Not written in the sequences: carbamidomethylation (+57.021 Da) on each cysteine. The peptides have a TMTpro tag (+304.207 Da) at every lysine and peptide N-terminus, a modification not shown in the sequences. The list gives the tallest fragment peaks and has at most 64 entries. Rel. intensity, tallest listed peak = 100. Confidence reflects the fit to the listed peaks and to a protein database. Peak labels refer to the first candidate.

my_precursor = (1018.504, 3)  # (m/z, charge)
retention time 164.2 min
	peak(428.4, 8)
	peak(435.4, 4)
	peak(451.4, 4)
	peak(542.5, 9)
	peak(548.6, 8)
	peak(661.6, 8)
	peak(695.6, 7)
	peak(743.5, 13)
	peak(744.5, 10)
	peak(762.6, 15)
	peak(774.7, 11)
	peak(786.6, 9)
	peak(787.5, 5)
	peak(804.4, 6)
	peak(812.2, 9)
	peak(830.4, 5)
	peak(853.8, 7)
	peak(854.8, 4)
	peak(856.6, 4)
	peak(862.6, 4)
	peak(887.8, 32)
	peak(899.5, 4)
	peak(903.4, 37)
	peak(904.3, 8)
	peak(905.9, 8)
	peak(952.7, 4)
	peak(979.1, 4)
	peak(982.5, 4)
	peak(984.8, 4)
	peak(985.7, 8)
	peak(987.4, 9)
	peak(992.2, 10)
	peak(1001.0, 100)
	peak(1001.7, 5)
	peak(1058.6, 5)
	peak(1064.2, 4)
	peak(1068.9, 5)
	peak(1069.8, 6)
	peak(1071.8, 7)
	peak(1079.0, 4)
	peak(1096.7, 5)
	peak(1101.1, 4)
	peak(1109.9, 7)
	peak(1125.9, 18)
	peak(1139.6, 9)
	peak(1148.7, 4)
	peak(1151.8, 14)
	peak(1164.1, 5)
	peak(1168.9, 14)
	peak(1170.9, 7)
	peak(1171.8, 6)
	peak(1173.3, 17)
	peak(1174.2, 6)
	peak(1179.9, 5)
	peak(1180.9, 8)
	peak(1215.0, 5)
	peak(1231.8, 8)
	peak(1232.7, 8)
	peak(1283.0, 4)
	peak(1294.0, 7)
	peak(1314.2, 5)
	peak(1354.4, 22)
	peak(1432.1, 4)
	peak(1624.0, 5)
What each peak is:
y4+	428.4
y5+	542.5
y7+	786.6
y8+	899.5
y9+	1001.0
y10+	1071.8
y11+	1231.8
b7+	1096.7
b11++	762.6
b12++	812.2
b13++	862.6
b15++	992.2
b13-H2O++	853.8
b14-H2O++	903.4
b18-H2O++	1125.9
y7+ iso1	787.5
Likeliest peptide: DAIMETMADQIVTVCATLDENPGVR (confidence 0.90)
Modified residues: only the fixed ones
Backbone bonds with an ion: 11 of 24
Observed mass: 3052.490 Da
Order not fixed by the main ion series: D1-M7, A8-I11, D19-E20, P22-R25

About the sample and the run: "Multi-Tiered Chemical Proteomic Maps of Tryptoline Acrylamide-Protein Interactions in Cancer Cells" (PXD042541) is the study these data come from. Source organism: Homo sapiens. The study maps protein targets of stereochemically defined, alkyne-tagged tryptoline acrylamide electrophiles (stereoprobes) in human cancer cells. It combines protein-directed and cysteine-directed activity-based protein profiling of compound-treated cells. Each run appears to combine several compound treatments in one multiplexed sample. Conditions of this sample: strain: Ramos; material: cells. The proteins were cleaved with trypsin. The fragmentation method was CID. Low-resolution MS/MS; allow 0.5 m/z on fragment masses.